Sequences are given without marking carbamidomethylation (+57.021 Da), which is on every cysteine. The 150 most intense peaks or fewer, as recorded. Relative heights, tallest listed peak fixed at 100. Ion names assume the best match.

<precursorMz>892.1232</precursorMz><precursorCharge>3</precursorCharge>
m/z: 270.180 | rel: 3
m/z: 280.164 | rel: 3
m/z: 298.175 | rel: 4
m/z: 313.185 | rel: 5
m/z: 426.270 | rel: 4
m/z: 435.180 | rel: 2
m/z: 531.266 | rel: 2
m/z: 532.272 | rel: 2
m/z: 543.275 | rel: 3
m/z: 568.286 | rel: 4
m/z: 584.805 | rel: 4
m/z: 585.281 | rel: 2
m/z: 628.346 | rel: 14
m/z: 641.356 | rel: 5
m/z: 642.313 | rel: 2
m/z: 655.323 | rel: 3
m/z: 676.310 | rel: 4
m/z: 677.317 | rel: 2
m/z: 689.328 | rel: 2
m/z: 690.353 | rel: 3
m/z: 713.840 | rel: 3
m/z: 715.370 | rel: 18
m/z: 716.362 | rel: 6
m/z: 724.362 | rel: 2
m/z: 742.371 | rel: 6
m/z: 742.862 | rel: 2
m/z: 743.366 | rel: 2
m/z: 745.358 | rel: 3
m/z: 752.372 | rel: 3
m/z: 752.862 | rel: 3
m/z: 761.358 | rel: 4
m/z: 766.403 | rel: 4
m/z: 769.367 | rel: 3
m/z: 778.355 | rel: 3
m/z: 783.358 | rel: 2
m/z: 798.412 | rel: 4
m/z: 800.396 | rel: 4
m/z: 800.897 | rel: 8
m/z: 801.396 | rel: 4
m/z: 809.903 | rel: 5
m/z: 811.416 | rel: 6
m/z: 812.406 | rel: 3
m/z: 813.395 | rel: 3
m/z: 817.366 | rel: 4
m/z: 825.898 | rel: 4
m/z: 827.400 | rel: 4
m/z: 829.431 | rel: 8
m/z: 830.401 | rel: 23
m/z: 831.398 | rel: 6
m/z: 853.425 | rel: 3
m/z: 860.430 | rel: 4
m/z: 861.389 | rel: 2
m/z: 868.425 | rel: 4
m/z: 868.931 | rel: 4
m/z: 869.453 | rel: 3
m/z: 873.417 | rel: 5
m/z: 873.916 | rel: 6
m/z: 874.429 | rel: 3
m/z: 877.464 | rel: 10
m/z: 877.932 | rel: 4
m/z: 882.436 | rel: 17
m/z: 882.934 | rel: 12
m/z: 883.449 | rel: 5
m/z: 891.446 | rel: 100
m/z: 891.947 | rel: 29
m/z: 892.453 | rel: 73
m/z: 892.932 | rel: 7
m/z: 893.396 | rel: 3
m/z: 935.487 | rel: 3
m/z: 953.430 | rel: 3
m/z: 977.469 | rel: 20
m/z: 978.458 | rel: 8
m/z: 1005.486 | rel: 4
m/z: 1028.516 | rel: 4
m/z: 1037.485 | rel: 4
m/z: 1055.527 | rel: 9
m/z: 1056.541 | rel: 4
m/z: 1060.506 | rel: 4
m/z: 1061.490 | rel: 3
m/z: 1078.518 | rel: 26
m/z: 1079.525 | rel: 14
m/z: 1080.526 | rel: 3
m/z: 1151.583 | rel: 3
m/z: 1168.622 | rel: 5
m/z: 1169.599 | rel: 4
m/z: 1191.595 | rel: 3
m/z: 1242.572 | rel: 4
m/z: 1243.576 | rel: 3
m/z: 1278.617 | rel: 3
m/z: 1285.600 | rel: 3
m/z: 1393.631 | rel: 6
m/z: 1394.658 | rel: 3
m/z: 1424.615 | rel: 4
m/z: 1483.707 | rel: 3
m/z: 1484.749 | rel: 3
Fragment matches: y5 628.346; y6 +S 715.370; y7 +D 830.401; y8 +F 977.469; y9 +T 1078.518; y10 +L 1191.595; y11 +S 1278.617; y12 +D 1393.631; b3 +QAL 313.185; b4 +L 426.270; b8 829.431; b10 +PE 1055.527; b11 +L 1168.622; y9-H2O 1060.506; y9-NH3 1061.490; y13-NH3++ 745.358; b8-H2O 811.416; b8-NH3 812.406; b11-NH3 1151.583; PELLDS internal 655.323; y7 13C 831.398; y9 13C 1079.525; y9 13C2 1080.526
Leading candidate: QALLTSQSPELLDSLTFDSPEQVR
Confidence: confident, 99%
Molecular formula: C116H188N30O42
Calculated monoisotopic mass: 2673.3497 Da
Precursor mass error: -0.7 ppm
Explained intensity: 29%
Cleavages seen: 13 of 23
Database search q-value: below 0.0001
Protein: Uncharacterized protein (MXAN_7233, Q1CW77)
Location: 415-438
Organism: Myxococcus xanthus
Neutral mass: 2673.348 Da

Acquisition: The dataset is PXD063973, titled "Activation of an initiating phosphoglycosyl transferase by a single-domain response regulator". Derived from Myxococcus xanthus DK 1622. The sample: strain: DK1622 background; material: cells. For digestion, trypsin was used. Instrument: Orbitrap Exploris 480 (fragmentation by HCD).